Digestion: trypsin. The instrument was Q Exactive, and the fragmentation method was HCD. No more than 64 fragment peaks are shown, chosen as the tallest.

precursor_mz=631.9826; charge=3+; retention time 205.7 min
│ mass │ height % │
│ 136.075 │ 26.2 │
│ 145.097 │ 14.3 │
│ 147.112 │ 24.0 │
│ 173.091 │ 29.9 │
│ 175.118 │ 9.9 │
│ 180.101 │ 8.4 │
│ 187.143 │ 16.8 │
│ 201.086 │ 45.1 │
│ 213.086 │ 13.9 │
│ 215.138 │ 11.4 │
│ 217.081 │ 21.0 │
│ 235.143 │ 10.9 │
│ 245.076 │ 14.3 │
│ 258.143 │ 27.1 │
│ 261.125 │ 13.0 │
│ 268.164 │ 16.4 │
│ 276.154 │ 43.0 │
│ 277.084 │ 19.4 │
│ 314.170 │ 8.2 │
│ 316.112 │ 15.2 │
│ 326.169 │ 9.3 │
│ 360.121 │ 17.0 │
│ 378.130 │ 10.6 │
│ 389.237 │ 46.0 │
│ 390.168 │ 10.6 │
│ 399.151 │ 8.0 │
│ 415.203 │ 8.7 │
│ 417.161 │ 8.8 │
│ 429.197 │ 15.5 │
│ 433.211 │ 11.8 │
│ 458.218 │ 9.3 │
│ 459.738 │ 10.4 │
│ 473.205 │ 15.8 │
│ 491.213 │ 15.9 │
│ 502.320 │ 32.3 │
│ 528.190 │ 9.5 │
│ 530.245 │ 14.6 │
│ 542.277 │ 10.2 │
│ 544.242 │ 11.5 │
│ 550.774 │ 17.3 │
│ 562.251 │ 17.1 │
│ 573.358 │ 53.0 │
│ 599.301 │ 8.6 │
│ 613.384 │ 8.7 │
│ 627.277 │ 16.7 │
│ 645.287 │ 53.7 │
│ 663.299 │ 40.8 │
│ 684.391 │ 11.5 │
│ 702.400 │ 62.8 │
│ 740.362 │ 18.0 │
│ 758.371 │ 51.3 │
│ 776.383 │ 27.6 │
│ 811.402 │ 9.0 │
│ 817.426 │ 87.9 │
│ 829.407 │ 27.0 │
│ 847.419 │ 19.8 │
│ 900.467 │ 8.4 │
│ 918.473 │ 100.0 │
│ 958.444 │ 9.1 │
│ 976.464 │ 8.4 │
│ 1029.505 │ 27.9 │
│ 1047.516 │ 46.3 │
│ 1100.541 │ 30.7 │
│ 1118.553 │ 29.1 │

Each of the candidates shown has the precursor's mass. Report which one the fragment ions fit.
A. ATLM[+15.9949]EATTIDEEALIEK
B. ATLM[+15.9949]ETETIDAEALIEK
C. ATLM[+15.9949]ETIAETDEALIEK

The answer is C.

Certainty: 99%
Marked peaks: 145.097 a2 | 147.112 y1 | 173.091 b2 | 187.143 internal TL-CO | 201.086 internal AE | 215.138 internal TL | 217.081 internal TD | 245.076 internal DE | 258.143 y2-H2O | 261.125 internal LM[+15.9949] | 268.164 b3-H2O | 276.154 y2 | 277.084 internal M[+15.9949]E | 314.170 internal IAE | 316.112 internal DEA | 360.121 internal M[+15.9949]ET-H2O | 378.130 internal M[+15.9949]ET | 389.237 y3 | 390.168 internal LM[+15.9949]E | 415.203 b4-H2O | 417.161 internal AETD | 429.197 internal DEAL | 433.211 b4 | 459.738 y8++ | 491.213 internal TLM[+15.9949]E | 502.320 y4 | 544.242 b5-H2O | 550.774 y10-H2O++ | 562.251 b5 | 573.358 y5 | 599.301 b6-CH4SO | 645.287 b6-H2O | 663.299 b6 | 684.391 y6-H2O | 702.400 y6 | 758.371 b7-H2O | 776.383 b7 | 817.426 y7 | 829.407 b8-H2O | 847.419 b8 | 900.467 y8-H2O | 918.473 y8 | 958.444 b9-H2O | 976.464 b9 | 1029.505 y9-H2O | 1047.516 y9 | 1100.541 y10-H2O | 1118.553 y10